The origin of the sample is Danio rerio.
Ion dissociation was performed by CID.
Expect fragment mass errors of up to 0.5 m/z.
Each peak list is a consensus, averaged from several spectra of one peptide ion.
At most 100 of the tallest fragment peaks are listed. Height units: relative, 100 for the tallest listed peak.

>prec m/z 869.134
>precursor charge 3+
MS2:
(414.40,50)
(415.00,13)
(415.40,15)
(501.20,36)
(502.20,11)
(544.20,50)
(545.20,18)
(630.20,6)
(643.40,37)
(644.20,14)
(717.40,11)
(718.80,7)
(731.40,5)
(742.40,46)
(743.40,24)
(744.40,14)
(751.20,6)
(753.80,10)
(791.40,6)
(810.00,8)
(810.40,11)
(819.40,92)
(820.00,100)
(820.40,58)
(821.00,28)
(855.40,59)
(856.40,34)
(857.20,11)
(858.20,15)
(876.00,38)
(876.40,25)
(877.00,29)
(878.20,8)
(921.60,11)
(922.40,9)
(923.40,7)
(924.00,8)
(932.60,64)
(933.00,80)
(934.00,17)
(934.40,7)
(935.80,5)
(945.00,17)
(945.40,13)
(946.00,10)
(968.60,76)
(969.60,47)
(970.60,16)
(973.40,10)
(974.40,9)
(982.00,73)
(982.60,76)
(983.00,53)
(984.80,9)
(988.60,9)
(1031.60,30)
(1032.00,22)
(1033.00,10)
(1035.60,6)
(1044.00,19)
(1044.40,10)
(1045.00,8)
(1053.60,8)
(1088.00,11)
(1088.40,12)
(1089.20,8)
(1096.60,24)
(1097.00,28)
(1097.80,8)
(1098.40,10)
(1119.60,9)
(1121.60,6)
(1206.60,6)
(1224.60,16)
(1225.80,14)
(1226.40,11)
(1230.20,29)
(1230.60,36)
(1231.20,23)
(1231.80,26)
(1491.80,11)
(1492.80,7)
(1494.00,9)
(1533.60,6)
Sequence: Q(pyro)GPYDVVLLPGGLLGAQNLSESPAVK
Assignment confidence: 0.99
Elemental formula: C118H189N29O37 | Calculated mass: 2604.3799 Da | Explained intensity: 46% | Species: Danio rerio | Residues the ladder does not order: Q1-D5, P10-L19, P23-V25
Peaks accounted for:
414.40,y4
501.20,y5
502.20,y5+i
544.20,b5
545.20,b5+i
630.20,y6
643.40,b6
717.40,y7
742.40,b7 or y15^2
819.40,y17^2
855.40,b8
856.40,b8+i
876.00,y18^2
933.00,y19^2
945.00,b19^2
968.60,b9
969.60,b9+i
982.00,y20^2
988.60,b20^2
1031.60,y21^2
1097.00,b22^2
1230.60,b25^2